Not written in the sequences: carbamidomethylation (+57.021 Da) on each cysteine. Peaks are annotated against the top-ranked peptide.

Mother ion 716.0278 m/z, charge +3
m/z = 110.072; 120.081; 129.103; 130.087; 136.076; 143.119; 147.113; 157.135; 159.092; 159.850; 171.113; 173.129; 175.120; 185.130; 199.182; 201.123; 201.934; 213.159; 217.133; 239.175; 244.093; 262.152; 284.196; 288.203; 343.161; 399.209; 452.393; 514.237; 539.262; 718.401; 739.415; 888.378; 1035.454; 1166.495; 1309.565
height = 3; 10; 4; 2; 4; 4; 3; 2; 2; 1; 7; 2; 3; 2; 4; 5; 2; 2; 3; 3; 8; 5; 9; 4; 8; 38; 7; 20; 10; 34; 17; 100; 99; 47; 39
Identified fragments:
- 175.120: y1
- 262.152: y2
- 399.209: y3
- 514.237: y4
- 888.378: y8
- 1035.454: y9
- 1166.495: y10
- 171.113: b2
- 284.196: b3
- 143.119: a2
- 157.135: AL-CO internal
- 185.130: AL internal
- 244.093: DQ internal
- 343.161: DQV internal
- 110.072: immonium H
- 120.081: immonium F
Peptide matches:
  VALLDQVVAAMFGTTDN[+0.9840]HSR: high
Chemical formula: C92H148N26O31S
Theoretical neutral mass: 2145.0525 Da
Matched intensity: 71%
Neutral mass: 2145.062 Da
Order taken from the database: V1-A2, L4-A10, G13-D16

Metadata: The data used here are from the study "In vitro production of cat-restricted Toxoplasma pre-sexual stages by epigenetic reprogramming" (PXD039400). Organisms in this study: Homo sapiens and Toxoplasma gondii RH. Sample conditions: strain: RH AP2XII-1 mAID / AP2XI-2 mAID; material: infected human foreskin fibroblast cells; genotype: AP2XII-1 and AP2XI-2 conditional double knockdown (auxin-inducible degron); treatment: indole-3-acetic acid (AP2 depletion); time: 48 h; medium: DMEM with 10% fetal bovine serum. Protease used: trypsin. Acquired on Q Exactive HF.